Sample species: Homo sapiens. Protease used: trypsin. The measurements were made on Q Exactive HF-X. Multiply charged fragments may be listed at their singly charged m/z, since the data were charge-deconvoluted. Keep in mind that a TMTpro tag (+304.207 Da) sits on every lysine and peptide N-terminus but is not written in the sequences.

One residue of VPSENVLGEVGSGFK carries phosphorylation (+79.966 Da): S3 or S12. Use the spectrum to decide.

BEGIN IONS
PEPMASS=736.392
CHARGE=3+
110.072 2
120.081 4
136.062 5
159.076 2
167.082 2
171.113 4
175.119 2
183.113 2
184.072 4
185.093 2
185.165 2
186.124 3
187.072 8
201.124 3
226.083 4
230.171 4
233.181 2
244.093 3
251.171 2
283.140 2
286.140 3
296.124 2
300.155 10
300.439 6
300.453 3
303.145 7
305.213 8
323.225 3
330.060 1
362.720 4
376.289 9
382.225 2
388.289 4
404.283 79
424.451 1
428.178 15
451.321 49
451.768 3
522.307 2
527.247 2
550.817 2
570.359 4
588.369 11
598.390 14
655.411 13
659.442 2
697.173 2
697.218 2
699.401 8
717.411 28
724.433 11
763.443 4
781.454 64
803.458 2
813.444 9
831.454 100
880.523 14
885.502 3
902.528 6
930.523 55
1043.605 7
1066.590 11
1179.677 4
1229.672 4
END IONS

Judged by b4 at 717.411, b5 at 831.454 and b6 at 930.523, the fit is to S12 and not to S3. The residue carrying it is S12: VPSENVLGEVGS(+79.97)GFK.

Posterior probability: 0.99
Assignments: 831.454 is b5 | 404.283 is b1 | 781.454 is y5-H3PO4 | 930.523 is b6 | 451.321 is y1 | 717.411 is b4 | 428.178 is int. PSEN | 598.390 is y2 | 880.523 is y6-H3PO4 | 655.411 is y3 | 588.369 is b3 | 1066.590 is y8-H3PO4 | 724.433 is y4-H3PO4 | 300.155 is int. LGE | 813.444 is b5-H2O | 376.289 is a1 | 699.401 is b4-H2O | 305.213 is intact tag | 187.072 is int. GE | 1043.605 is b7 | 902.528 is a6 | 1229.672 is b9 | 120.081 is imm F | 570.359 is b3-H2O | 1179.677 is y9-H3PO4 | 362.720 is y4-H3PO4(2+) | 226.083 is int. EN-H2O | 171.113 is int. LG | 286.140 is int. GEV | 244.093 is int. EN | 185.093 is int. PS | 803.458 is a5 | 527.247 is int. PSENV | 159.076 is int. GE-CO | 167.082 is int. PS-H2O